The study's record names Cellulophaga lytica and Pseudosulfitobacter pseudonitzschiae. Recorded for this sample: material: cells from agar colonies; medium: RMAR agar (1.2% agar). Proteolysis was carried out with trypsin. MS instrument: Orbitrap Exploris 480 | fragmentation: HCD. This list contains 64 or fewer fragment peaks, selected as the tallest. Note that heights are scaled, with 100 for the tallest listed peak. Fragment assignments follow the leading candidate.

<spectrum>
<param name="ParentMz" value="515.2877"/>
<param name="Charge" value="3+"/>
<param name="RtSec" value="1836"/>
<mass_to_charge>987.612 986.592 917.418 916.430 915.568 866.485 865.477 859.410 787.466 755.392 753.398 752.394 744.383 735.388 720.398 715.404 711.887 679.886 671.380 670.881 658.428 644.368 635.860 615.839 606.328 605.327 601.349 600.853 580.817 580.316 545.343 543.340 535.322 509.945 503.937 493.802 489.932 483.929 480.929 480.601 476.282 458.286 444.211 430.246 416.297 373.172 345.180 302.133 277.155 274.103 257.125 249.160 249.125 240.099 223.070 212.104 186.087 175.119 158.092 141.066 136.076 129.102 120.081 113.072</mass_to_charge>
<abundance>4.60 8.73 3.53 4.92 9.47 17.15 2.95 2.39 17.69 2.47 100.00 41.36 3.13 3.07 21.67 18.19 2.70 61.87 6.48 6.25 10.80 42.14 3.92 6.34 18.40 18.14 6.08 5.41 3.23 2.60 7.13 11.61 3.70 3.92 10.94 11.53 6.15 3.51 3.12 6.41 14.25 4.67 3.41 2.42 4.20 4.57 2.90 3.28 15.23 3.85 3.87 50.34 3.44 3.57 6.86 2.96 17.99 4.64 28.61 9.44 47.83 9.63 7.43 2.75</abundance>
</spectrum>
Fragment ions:
129.102	y(1)-H2O
158.092	a(2)
186.087	b(2)
240.099	b(3)-NH3
257.125	b(3)
274.103	int(ASD)
302.133	int(SDV)
373.172	int(ASDV)
416.297	y(3)
458.286	y(7)++
493.802	y(8)++
543.340	y(9)++
545.343	y(4)
600.853	y(10)++
635.860	y(11)-NH3++
644.368	y(11)++
658.428	y(5)
670.881	y(12)-H2O++
671.380	y(12)-NH3++
679.886	y(12)++
715.404	y(13)++
787.466	y(6)
915.568	y(7)
986.592	y(8)
Peptide: NAASDVAKEIERLK, 0.99
Mods: none
Molecular formula: C65H114N20O23
Calculated monoisotopic mass: 1542.8366 Da
Precursor error: +3.0 ppm
Share of listed intensity explained: 39%
Protein's organism: Cellulophaga lytica
Looks chimeric with: YLFETSIR [z=2] - y(1) 175.119, b(2) 277.155, y(4) 476.282, y(5) 605.327, y(6) 752.394, y(7) 865.477